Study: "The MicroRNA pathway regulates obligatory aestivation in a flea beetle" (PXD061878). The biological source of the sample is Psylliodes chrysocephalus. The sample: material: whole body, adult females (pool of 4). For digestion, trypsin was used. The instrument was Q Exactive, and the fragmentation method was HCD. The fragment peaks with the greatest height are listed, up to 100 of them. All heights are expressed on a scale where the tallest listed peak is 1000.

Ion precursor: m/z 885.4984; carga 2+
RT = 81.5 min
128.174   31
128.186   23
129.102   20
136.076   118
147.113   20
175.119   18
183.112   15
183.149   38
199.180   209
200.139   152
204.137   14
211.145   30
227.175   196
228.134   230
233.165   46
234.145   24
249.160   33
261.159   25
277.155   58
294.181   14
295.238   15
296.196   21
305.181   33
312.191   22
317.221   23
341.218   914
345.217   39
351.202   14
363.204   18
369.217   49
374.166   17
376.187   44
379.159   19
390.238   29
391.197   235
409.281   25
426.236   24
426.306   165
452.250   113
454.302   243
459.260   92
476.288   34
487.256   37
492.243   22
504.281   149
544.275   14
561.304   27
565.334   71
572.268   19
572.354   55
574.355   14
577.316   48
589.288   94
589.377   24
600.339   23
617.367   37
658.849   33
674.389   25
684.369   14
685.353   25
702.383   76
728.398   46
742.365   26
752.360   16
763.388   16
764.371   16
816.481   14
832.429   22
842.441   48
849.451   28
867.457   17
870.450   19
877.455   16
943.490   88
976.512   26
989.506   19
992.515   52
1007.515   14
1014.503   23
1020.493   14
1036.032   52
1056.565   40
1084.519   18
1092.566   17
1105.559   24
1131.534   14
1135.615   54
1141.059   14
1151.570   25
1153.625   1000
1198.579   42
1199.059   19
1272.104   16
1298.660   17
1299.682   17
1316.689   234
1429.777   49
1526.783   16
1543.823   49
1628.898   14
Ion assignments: 129.102 y1-H2O+ | 136.076 immonium Y | 147.113 y1+ | 183.149 internal PL-CO | 199.180 a2+ | 200.139 internal IN-CO | 211.145 internal PL | 227.175 b2+ | 228.134 internal IN | 233.165 internal IF-CO | 249.160 internal LY-CO | 261.159 internal IF | 277.155 internal LY | 294.181 internal PLT-H2O | 305.181 y3+ | 312.191 internal PLT | 341.218 b3+ | 379.159 internal TNY | 391.197 internal NLY | 426.236 internal PLTN | 426.306 a4+ | 452.250 y4+ | 454.302 b4+ | 492.243 internal LTNY | 504.281 internal INLY | 565.334 y5+ | 577.316 y10++ | 600.339 b5-NH3+ | 617.367 b5+ | 658.849 y11++ | 702.383 internal PLTNYI | 728.398 y6+ | 842.441 y7+ | 943.490 y8+ | 1056.565 y9+ | 1135.615 y10-H2O+ | 1153.625 y10+ | 1316.689 y11+ | 1429.777 y12+ | 1526.783 y13-NH3+ | 1543.823 y13+
Proposed sequence: IINLYPLTNYIFGTK
ID confidence: 99%
Modifications: none
Calculated mass: 1768.9764 Da
Intensity explained: 77%
Backbone bonds with an ion: 12 of 14
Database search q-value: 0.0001
Taxon: Psylliodes chrysocephalus